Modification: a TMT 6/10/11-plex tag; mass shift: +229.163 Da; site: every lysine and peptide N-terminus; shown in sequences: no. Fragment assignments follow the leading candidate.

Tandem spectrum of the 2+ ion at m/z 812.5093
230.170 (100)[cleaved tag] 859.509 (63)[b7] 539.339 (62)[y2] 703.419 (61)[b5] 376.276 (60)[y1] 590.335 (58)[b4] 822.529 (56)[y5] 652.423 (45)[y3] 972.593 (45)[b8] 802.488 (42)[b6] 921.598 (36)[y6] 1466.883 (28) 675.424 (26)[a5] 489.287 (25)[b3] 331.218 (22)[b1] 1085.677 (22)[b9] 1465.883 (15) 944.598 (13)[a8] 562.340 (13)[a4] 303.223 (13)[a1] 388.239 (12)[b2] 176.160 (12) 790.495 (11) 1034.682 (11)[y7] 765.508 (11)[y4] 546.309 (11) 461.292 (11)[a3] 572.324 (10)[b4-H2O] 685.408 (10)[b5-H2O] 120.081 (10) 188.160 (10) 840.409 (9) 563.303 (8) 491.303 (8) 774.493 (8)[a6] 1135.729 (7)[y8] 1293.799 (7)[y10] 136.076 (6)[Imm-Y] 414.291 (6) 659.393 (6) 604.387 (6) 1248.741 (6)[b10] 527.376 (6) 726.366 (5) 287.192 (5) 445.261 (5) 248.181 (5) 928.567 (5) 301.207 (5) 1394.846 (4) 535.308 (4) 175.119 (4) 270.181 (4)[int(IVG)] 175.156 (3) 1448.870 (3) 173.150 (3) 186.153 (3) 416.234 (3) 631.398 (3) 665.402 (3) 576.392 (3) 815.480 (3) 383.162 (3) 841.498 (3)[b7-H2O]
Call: TGTTIVGIIYK
Match confidence: high, 99%
Mods: only the fixed ones | Bond coverage: 10 of 10 | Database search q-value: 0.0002 | Protein's organism: Drosophila melanogaster | Precursor neutral mass: 1623.004 Da | Stretches of unproven order: none

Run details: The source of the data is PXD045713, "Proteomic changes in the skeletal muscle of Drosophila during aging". The sample analysed here came from Drosophila melanogaster. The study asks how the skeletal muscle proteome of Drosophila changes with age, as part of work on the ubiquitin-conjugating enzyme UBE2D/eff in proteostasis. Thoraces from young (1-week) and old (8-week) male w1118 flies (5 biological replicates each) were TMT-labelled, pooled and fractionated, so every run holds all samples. Recorded for this sample: run type: fraction series; strain: w1118; material: thorax (skeletal muscle), male; mixed conditions: age 1 week and 8 weeks; fraction: 11. Digestion was done with trypsin. Instrument: Orbitrap Fusion, HCD.